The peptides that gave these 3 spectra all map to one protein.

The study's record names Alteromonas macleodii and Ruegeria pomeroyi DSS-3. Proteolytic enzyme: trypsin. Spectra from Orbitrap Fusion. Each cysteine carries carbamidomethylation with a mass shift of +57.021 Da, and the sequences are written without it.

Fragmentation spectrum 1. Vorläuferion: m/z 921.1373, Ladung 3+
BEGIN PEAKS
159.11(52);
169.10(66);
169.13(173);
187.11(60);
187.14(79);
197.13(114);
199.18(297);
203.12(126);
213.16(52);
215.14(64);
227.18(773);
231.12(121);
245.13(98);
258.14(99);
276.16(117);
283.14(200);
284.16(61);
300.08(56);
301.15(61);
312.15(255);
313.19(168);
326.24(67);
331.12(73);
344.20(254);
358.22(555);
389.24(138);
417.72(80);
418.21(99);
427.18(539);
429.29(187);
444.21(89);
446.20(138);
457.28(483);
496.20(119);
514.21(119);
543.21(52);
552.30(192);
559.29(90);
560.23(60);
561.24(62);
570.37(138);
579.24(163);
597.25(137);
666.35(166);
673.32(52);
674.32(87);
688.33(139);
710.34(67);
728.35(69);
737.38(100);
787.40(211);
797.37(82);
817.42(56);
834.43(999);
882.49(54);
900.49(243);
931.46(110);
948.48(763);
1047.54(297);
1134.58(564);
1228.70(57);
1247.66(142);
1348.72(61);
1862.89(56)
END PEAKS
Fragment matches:
m/z 834.43: y7
m/z 227.18: b2
m/z 948.48: y8
m/z 1134.58: y10
m/z 358.22: b3
m/z 427.18: internal-PVDD
m/z 457.28: b4
m/z 199.18: a2
m/z 1047.54: y9
m/z 312.15: internal-PVD
m/z 344.20: internal-LMV
m/z 900.49: b9
m/z 283.14: internal-NPA
m/z 552.30: y4
m/z 429.29: a4
m/z 169.13: internal-PV-CO
m/z 666.35: y5
m/z 1247.66: y11
m/z 688.33: internal-PANYLE
m/z 570.37: b5
m/z 389.24: y3
m/z 446.20: internal-PANY
m/z 203.12: internal-MV-CO
m/z 231.12: internal-MV
m/z 514.21: internal-PVDDS
m/z 276.16: y2
m/z 197.13: internal-PV
m/z 931.46: y17++
m/z 737.38: y6
m/z 258.14: y2-H2O
m/z 245.13: internal-LM
m/z 559.29: internal-PANYL
m/z 417.72: y7++
m/z 187.14: internal-TL-CO
m/z 331.12: internal-SDGA
m/z 169.10: internal-AP
m/z 215.14: internal-TL
m/z 301.15: internal-SVN
m/z 1348.72: y12
m/z 187.11: internal-SV
m/z 159.11: internal-SV-CO
m/z 213.16: internal-VI
Call: ILMVISDGAPVDDSTLSVNPANYLEK - almost certain, 99%

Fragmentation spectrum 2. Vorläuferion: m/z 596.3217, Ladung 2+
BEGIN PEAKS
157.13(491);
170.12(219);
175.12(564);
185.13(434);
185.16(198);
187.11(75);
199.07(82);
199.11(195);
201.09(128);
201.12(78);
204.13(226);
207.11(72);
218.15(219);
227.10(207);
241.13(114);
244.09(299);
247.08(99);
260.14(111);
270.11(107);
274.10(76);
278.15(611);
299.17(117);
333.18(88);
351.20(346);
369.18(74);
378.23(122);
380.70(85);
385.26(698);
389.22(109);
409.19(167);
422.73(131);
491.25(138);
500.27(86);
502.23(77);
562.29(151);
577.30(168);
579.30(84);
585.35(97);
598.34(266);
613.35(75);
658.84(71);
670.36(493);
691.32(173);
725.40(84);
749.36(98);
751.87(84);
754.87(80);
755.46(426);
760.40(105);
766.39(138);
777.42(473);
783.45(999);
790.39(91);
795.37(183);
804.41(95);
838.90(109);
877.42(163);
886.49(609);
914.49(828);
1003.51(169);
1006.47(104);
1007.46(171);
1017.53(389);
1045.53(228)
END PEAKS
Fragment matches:
m/z 783.45: b7
m/z 914.49: b8
m/z 278.15: y2
m/z 886.49: a8
m/z 670.36: b6
m/z 1017.53: a9
m/z 1045.53: b9
m/z 409.19: y3
m/z 241.13: b2-NH3
m/z 260.14: y2-H2O
m/z 585.35: a5
m/z 579.30: y5
m/z 613.35: b5
Call: TRQNLGLMMK - almost certain, 99%

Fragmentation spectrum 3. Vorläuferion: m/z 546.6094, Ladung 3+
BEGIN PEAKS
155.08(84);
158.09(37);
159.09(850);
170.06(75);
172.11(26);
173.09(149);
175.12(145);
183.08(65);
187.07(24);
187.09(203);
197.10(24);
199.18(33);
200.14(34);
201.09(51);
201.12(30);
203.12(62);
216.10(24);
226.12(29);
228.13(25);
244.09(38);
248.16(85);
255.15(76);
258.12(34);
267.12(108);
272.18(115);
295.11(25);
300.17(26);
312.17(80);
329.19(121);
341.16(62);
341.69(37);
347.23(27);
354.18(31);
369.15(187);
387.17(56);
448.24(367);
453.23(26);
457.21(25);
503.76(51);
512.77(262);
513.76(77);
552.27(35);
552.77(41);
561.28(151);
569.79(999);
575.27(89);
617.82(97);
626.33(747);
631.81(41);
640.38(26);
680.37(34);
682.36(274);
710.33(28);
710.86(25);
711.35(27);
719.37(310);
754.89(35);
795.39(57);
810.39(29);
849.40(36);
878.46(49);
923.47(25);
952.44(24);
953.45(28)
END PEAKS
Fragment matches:
m/z 569.79: y10++
m/z 159.09: Imm-W
m/z 626.33: y11++
m/z 448.24: y8++
m/z 719.37: y12++
m/z 682.36: y6
m/z 512.77: y9++
m/z 369.15: b3-H2O
m/z 561.28: y10-NH3++
m/z 173.09: a2
m/z 175.12: y1
m/z 329.19: y3
m/z 272.18: internal-WL-CO
m/z 617.82: y11-NH3++
m/z 155.08: internal-PG
m/z 312.17: y3-NH3
m/z 183.08: b2-H2O
m/z 387.17: b3
m/z 201.09: b2
m/z 503.76: y9-H2O++
m/z 878.46: y8-NH3
m/z 244.09: internal-NE
m/z 158.09: y1-NH3
m/z 341.69: y6++
m/z 754.89: y13++
m/z 258.12: internal-AW
m/z 354.18: internal-PQQ
m/z 226.12: internal-PQ
m/z 711.35: y12-NH3++ iso1
m/z 300.17: internal-WL
m/z 228.13: internal-LN
m/z 710.86: y12-NH3++
m/z 457.21: internal-NEGR
m/z 216.10: internal-NE-CO
m/z 187.07: internal-EG
Call: EAWLNEGRPQQPGR - almost certain, 99%

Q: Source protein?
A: Cobaltochelatase subunit CobT (SPO2855, Q5LPJ3, Ruegeria pomeroyi).

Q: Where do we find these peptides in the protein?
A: EAWLNEGRPQQPGR (459-472), TRQNLGLMMK (491-500), ILMVISDGAPVDDSTLSVNPANYLEK (529-554).

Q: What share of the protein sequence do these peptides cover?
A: Of the 625 residues in the protein, the peptides cover 50, or 8%.